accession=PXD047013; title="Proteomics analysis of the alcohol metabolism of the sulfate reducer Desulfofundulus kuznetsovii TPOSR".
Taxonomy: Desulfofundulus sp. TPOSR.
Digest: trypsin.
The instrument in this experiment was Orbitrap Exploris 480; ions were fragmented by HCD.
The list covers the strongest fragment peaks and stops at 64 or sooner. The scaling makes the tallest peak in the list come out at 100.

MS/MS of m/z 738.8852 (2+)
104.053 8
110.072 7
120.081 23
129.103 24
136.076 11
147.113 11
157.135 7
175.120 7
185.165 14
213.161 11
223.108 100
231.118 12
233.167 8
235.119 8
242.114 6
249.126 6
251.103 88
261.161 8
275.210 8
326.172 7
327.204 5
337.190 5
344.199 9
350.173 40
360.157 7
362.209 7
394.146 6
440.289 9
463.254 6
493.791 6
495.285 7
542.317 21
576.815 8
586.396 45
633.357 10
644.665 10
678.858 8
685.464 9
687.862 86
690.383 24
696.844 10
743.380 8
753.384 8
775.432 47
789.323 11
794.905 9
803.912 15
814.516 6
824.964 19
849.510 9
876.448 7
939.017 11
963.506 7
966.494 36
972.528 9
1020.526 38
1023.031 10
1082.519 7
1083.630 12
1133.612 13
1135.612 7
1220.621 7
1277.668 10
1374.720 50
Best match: MFDPHLVELFTK
Confidence in the match: probable
Modifications: none | Error: +5.1 ppm | Explained intensity: 12%
Labelled peaks: 104.053 [imm. M]; 110.072 [imm. H]; 120.081 [imm. F]; 129.103 [y1-H2O]; 147.113 [y1]; 394.146 [b3]; 493.791 [y8++]; 542.317 [y9++]; 849.510 [y7]; 1083.630 [y9]